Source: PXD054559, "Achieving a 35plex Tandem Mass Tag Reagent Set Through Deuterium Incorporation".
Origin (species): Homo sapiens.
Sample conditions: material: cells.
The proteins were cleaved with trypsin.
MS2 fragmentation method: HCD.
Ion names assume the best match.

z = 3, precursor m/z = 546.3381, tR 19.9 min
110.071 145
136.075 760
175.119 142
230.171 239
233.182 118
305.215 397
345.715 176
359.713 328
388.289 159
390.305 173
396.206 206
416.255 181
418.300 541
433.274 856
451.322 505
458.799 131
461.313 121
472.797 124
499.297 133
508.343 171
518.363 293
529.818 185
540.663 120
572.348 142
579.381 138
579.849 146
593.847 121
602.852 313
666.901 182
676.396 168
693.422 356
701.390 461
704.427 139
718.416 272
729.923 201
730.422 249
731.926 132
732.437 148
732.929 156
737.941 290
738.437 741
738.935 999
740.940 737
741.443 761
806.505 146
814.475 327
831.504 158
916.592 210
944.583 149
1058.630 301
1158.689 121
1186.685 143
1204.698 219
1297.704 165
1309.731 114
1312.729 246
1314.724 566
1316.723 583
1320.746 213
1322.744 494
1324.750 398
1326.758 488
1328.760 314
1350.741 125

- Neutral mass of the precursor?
  Multiplying (m/z − 1.00728) by 3 gives a neutral mass of 1635.992 Da.

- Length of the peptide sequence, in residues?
  The peptide is 8 residues long.

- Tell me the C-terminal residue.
  The residue is lysine (K).

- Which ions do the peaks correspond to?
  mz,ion
451.322,y1
579.381,y2
693.422,y3
806.505,y4
461.313,b1
718.416,b3
359.713,b3++
831.504,b4
416.255,b4++
944.583,b5
472.797,b5++
1058.630,b6
529.818,b6++
1186.685,b7
593.847,b7++
676.396,y3-NH3
1158.689,y7-H2O
579.849,y7-H2O++
572.348,b2-NH3
701.390,b3-NH3
814.475,b4-NH3
916.592,a5
540.663,parent-NH3+++
305.215,cleaved tag

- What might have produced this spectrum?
  (+304.21)-RQELLNQK(+304.21), probability 99%

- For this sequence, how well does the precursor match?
  The calculated value is m/z 546.3379, and the resulting error is +0.4 ppm.

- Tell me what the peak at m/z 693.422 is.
  The ion at m/z 693.422 is y3, corresponding to the last 3 residues (NQK), charge 1+.

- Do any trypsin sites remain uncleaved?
  The enzyme failed to cut after R1, giving a count of 1.

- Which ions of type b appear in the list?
  b1, b3, b4, b5, b6 and b7.